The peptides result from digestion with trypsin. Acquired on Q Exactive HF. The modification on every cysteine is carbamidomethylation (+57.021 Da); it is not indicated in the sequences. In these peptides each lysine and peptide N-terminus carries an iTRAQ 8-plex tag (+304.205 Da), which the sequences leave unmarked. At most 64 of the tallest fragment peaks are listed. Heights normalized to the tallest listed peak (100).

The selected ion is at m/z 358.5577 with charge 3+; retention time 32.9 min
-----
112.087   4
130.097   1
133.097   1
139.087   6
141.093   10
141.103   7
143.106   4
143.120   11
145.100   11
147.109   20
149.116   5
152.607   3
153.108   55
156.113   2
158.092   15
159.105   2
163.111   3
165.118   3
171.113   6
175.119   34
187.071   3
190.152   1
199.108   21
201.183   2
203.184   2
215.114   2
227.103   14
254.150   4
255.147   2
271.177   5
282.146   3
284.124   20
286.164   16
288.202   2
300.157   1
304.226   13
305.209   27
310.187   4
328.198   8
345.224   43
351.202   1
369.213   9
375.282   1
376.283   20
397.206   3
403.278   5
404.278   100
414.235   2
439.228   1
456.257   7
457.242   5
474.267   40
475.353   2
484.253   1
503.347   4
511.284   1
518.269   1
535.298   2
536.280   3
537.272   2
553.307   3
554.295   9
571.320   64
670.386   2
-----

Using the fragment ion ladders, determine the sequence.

Given a precursor m/z of 358.5577 and a charge of 3+, the neutral mass equals 1072.651 Da.

The y ions, taken from the C-terminus, build up from water plus a proton (19.018):
y1 175.119: +156.101 = R
y2 288.202: +113.083 = L/I
y3 345.224: +57.022 = G
y4 474.267: +129.043 = E
y5 571.320: +97.053 = P
y6 670.386: +99.066 = V
Last y ion to whole peptide (MH+): 403.27 = V with the terminal +304.21

Reading the b ions from the N-terminus, with a proton (1.007) as the start:
b1 404.278: +403.271 = V with the terminal +304.21
b2 503.347: +99.069 = V

Sequence matched: VVPEGIR (theoretical mass 1072.655 Da). Telling L from I takes more than these masses.

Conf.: 0.99
Matched peaks: 112.087 is R-NH3 immonium; 143.120 is GI-CO internal; 158.092 is y1-NH3; 171.113 is GI internal; 175.119 is y1; 187.071 is EG internal; 199.108 is PE-CO internal; 227.103 is PE internal; 271.177 is y2-NH3; 282.146 is EGI-H2O internal; 284.124 is PEG internal; 286.164 is y5++; 288.202 is y2; 300.157 is EGI internal; 328.198 is y3-NH3; 345.224 is y3; 376.283 is a1; 397.206 is PEGI internal; 404.278 is b1; 456.257 is y4-H2O; 457.242 is y4-NH3; 474.267 is y4; 475.353 is a2; 503.347 is b2; 553.307 is y5-H2O; 554.295 is y5-NH3; 571.320 is y5; 670.386 is y6